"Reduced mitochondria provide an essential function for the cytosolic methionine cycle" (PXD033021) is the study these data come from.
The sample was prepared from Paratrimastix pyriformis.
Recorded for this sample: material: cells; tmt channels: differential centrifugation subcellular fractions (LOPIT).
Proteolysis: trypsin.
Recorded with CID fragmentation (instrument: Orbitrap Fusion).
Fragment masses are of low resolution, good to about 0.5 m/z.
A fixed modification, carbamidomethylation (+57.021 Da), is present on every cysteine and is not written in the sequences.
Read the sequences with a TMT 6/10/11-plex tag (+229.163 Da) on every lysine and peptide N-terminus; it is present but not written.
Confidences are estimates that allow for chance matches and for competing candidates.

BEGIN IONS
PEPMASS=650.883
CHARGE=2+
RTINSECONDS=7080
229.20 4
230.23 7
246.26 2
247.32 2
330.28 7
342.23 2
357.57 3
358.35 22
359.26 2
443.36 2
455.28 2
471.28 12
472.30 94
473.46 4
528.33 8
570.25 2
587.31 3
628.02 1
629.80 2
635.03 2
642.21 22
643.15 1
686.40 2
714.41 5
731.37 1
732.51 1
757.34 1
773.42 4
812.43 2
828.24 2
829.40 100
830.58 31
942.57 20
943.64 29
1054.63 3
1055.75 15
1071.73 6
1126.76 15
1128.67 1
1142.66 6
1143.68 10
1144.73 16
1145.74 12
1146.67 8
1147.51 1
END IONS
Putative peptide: QLGWDLIAR, 99%
Mods: only the fixed ones; Explained intensity: 74%; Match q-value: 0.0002
Labelled peaks: y2-NH3 (229.20); a1 (330.28); y3-NH3 (342.23); b1 (358.35); y3 (359.26); a2 (443.36); b2 (471.28); y4 (472.30); y4 13C (473.46); b3 (528.33); y5 (587.31); precursor-H2O++ (642.21); b4 (714.41); y6 (773.42); b5 (829.40); b6 (942.57); y8 (943.64); b7 (1055.75); b8 (1126.76)